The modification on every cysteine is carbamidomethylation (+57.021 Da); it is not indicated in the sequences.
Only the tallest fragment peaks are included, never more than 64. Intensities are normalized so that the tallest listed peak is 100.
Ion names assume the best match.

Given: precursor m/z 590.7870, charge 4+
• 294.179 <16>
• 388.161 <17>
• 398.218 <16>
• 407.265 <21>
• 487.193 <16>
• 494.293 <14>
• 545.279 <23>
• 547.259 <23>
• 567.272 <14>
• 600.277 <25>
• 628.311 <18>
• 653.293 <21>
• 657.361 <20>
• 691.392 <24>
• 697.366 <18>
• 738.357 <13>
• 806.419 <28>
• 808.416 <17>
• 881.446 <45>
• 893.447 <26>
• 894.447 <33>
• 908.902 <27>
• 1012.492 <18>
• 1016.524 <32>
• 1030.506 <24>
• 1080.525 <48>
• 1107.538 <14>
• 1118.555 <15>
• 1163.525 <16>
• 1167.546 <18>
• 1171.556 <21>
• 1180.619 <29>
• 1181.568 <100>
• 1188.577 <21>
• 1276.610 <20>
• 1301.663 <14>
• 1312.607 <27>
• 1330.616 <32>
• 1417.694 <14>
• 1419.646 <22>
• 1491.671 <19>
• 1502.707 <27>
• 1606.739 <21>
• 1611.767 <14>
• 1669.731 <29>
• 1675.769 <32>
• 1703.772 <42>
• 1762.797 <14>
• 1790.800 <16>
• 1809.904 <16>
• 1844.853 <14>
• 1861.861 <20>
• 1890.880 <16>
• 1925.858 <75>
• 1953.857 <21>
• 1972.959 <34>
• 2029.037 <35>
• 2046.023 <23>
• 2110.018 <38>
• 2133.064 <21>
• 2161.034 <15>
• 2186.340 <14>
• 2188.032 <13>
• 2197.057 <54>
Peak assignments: 294.179 [y2 +FK], 407.265 [y3 +L], 691.392 [y5 +FH], 806.419 [y6 +D], 893.447 [y7 +S], 1030.506 [y8 +H], 1188.577 [y10 +TG], 1301.663 [y11 +L], 1972.959 [y17], 2110.018 [y18 +H], 2197.057 [y19 +S], 388.161 [b3 +YSH], 1330.616 [b12], 1669.731 [b15 +HSD], 908.902 [b16^2+ +F], 1953.857 [b17 +H], 1012.492 [y8-H2O], 1171.556 [y10-NH3], 2046.023 [y18-CH4SO], 2133.064 [y19-CH4SO], 1312.607 [b12-H2O], 1925.858 [a17], 398.218 [internal FHL], 487.193 [internal HSDF]
Proposed peptide: YSHM[Oxidation]VRPGDLTGHSDFHLFK (confidence 0.50); else YSHMVRP[Oxidation]GDLTGHSDFHLFK (confidence 0.45)
Same sequence; the site is what is uncertain.
Organism: Mus musculus
Measured neutral mass: 2359.119 Da

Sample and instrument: This one is from Mus musculus. Sample details: treatment: proximity-dependent biotinylation of Lima1 interactors; extract: anti-biotin antibody enrichment of biotinylated peptides. Protein cleavage by trypsin. Note that the instrument was timsTOF Pro. Fragments with a clear isotope pattern were recalculated as singly charged ions.